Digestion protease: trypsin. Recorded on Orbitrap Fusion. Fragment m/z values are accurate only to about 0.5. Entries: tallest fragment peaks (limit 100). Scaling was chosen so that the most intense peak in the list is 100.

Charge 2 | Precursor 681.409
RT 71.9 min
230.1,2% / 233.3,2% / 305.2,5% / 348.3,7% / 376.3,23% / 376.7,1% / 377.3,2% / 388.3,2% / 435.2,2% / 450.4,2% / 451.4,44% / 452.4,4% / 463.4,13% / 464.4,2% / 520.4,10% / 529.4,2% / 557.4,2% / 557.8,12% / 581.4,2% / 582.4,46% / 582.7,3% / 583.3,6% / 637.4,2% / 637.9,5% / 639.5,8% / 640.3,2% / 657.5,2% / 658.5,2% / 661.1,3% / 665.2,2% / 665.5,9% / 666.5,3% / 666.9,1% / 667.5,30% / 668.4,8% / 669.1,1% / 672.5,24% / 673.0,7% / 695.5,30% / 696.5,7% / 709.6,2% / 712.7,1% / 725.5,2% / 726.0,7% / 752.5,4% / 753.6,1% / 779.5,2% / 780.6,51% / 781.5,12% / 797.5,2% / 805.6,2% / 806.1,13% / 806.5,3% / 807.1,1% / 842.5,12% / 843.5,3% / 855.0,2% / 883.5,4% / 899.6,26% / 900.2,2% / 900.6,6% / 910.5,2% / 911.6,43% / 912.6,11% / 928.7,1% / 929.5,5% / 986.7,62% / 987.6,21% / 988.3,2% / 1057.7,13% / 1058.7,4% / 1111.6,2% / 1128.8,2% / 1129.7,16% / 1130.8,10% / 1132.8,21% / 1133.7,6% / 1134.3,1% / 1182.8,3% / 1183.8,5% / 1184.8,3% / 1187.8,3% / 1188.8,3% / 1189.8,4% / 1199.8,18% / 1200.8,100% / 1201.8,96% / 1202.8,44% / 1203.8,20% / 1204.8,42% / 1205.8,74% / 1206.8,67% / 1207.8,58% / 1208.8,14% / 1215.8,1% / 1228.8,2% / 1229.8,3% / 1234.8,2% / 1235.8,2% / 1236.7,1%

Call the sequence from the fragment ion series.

The precursor ion at m/z 681.409 carries charge 2+, so its neutral mass is 1360.803 Da.

y ladder as read from the C-terminus, with water plus a proton (19.018) as the base:
y1 451.4: +432.4 = K(+304.21)
y2 582.4: +131.0 = M
y3 695.5: +113.1 = L/I
y4 842.5: +147.0 = F
y5 899.6: +57.1 = G
y6 986.7: +87.1 = S
What is left from the last y ion to MH+: 375.1 = A with the terminal +304.21

b ladder, read from the N-terminal end, beginning with a proton (1.007):
b1 376.3: +375.3 = A with the terminal +304.21
b2 463.4: +87.1 = S
b3 520.4: +57.0 = G
b4 667.5: +147.1 = F
b5 780.6: +113.1 = L/I
b6 911.6: +131.0 = M
Going from the last b ion to the whole peptide (MH+ minus water): 432.2 = K(+304.21)

Answer: the peptide is [TMTpro]-ASGFLMK[TMTpro], with calculated mass 1360.803 Da. Telling L from I takes more than these masses.

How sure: 0.99
Peak annotations: 986.7: y6 | 780.6: b5 | 582.4: y2 | 451.4: y1 | 911.6: b6 | 695.5: y3 | 667.5: b4 | 899.6: y5 | 672.5: precursor-H2O++ | 376.3: b1 | 987.6: y6 iso1 | 463.4: b2 | 842.5: y4 | 781.5: b5 iso1 | 912.6: b6 iso1 | 520.4: b3 | 639.5: a4 | 668.4: b4 iso1 | 696.5: y3 iso1 | 348.3: a1 | 752.5: a5 | 452.4: y1 iso1 | 843.5: y4 iso1 | 464.4: b2 iso1